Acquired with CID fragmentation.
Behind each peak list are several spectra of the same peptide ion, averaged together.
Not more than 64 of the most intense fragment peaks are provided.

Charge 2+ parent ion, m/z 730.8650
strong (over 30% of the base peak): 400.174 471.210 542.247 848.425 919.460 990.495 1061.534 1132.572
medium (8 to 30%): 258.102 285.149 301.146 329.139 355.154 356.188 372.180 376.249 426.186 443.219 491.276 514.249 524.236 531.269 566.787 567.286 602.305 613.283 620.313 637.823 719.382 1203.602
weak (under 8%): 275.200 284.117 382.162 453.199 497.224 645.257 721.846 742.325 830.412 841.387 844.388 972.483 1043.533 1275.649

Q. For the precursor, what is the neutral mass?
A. Multiplying (m/z − 1.00728) by 2 gives a neutral mass of 1459.715 Da.

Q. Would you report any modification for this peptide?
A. No, there is none to report.

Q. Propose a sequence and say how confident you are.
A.
  GEAAAAAAEVEDTKK (prob. 99%)

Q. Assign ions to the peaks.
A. b3 258.102 | y2 275.200 | AAAA internal 285.149 | a4 301.146 | b4 329.139 | a5 372.180 | y3 376.249 | b5-18 382.162 | b5 400.174 | a6 443.219 | b6-18 453.199 | b6 471.210 | y4 491.276 | a7 514.249 | b7-18 524.236 | y10^2 531.269 | b7 542.247 | y11^2 566.787 | y12^2 602.305 | b8 613.283 | y5 620.313 | y13^2 637.823 | y6 719.382 | precursor-18^2 721.846 | b9 742.325 | y7-18 830.412 | b10 841.387 | y7 848.425 | y8 919.460 | y9-18 972.483 | y9 990.495 | y10-18 1043.533 | y10 1061.534 | y11 1132.572 | y12 1203.602

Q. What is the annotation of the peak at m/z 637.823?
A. The signal at m/z 637.823 corresponds to y13^2, namely the last 13 residues (AAAAAAEVEDTKK), charge 2+.

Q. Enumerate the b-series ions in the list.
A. b3, b4, b5, b6, b7, b8, b9 and b10.

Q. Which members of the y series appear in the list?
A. y2, y3, y4, y5, y6, y7, y8, y9, y10, y11, y12 and y13.